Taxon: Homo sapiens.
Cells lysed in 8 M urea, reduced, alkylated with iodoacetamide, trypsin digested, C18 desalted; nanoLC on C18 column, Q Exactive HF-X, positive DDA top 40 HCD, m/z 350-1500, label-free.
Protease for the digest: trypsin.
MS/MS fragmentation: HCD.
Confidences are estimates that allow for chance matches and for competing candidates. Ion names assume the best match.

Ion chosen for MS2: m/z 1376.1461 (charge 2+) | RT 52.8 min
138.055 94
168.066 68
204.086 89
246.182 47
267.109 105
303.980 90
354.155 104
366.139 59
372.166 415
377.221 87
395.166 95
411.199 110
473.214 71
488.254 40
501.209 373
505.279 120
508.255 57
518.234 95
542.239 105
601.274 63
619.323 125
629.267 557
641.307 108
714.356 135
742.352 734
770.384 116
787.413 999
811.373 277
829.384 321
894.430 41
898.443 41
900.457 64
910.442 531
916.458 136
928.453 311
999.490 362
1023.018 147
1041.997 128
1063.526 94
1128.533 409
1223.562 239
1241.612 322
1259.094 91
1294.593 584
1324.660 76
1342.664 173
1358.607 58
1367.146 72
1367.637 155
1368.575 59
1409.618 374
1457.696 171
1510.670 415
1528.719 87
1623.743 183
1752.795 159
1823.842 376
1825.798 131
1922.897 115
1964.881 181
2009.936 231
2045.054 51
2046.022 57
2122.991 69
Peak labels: 246.18 (y2); 377.22 (y3); 505.28 (y4); 619.32 (y5); 787.41 (y7); 916.46 (y8); 1063.53 (y9); 1223.56 (y10); 1294.59 (y11); 1409.62 (y12); 1510.67 (y13); 1623.74 (y14); 1752.80 (y15); 1823.84 (y16); 1922.90 (y17); 2009.94 (y18); 1259.09 (y22^2); 372.17 (b3); 501.21 (b4); 629.27 (b5); 742.35 (b6); 829.38 (b7); 928.45 (b8); 999.49 (b9); 1128.53 (b10); 1241.61 (b11); 1342.66 (b12); 1457.70 (b13); 1528.72 (b14); 1964.88 (b17); 488.25 (y4-NH3); 770.38 (y7-NH3); 898.44 (y8-H2O); 354.16 (b3-H2O); 811.37 (b7-H2O); 910.44 (b8-H2O); 1324.66 (b12-H2O); 473.21 (a4); 601.27 (a5); 714.36 (a6); 900.46 (a8); 1367.15 (precursor-H2O^2); 1367.64 (precursor-NH3^2); 267.11 (int(HE)); 395.17 (int(HEQ)); 411.20 (int(PANQ)); 508.26 (int(HEQL)); 542.24 (int(PANQM)); 641.31 (int(PANQMV))
Hits:
#1 AYHEQLSVAEITN(deam)AC(cam)FEPANQMVK (99%)
Mods: deamidation on N13 and carbamidomethylation on C15; Elemental formula: C119H183N31O40S2; Theoretical neutral mass: 2750.2680 Da; Intensity explained: 90%; Bonds covered: 20 of 23; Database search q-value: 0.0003; Neutral mass: 2750.278 Da; Order taken from the database: A1-Y2, P18-A19, V23-K24